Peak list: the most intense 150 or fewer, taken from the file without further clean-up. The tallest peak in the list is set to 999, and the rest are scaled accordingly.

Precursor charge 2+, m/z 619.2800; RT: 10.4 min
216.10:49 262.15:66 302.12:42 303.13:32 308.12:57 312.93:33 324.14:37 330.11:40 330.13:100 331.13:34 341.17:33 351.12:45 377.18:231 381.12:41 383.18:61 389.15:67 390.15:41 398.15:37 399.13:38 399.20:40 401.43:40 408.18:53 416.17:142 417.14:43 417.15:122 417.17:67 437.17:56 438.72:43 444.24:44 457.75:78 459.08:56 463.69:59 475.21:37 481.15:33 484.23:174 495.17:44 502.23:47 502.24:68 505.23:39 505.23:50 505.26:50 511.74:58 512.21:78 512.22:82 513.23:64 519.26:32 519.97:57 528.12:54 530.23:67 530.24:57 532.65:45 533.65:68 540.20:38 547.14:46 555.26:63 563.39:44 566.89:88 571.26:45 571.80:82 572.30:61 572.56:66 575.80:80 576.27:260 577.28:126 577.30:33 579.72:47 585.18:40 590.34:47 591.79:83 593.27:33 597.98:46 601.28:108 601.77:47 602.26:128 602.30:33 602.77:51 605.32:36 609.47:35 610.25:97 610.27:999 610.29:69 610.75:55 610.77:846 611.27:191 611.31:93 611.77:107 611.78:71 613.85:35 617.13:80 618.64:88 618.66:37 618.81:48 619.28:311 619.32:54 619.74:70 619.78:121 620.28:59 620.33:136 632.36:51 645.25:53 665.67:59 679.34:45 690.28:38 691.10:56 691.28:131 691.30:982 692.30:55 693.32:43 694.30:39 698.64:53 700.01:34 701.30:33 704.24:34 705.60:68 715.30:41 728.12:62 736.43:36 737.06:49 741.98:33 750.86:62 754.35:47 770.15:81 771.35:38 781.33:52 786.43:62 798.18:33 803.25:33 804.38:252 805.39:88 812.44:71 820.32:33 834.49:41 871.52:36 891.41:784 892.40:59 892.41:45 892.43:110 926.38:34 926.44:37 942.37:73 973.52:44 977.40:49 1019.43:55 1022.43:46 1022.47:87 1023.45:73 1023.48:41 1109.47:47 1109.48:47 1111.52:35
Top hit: QSMSIDAQDSR
How sure: high
Molecular formula: C47H80N16O21S
Precursor error: +4.0 ppm
Intensity explained: 49%
Bonds covered: 9 of 10
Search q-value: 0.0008
Protein: Cordon-bleu protein-like 1 (Cobll1, Q3UMF0)
Residues: 1263-1273
Organism: Mus musculus
Measured neutral mass: 1236.545 Da
Assigned peaks: 262.15 -> y2 | 377.18 -> y3 | 505.23 -> y4 | 576.27 -> y5 | 691.30 -> y6 | 804.38 -> y7 | 891.41 -> y8 | 1022.47 -> y9 | 511.74 -> y9++ | 1109.48 -> y10 | 216.10 -> b2 | 330.11 -> b3-NH3 | 416.17 -> b4-H2O | 417.14 -> b4-NH3 | 530.23 -> b5-NH3 | 645.25 -> b6-NH3 | 715.30 -> b7-H2O | 610.27 -> prec-H2O++ | 619.28 -> prec++ | 417.17 -> b4-H2O 13C | 577.28 -> y5 13C | 610.77 -> prec-H2O++ 13C | 611.27 -> prec-H2O++ 13C2 | 611.77 -> prec-H2O++ 13C3 | 611.78 -> prec-H2O++ 13C3 | 619.78 -> prec++ 13C | 620.28 -> prec++ 13C2 | 692.30 -> y6 13C | 805.39 -> y7 13C | 892.41 -> y8 13C | 1023.48 -> y9 13C

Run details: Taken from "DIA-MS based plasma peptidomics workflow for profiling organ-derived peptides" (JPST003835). Organism of origin: Mus musculus. Experimental condition: material: liver; extract: endogenous peptide extract. Measurement was carried out with no protease digestion. Which instrument? timsTOF HT.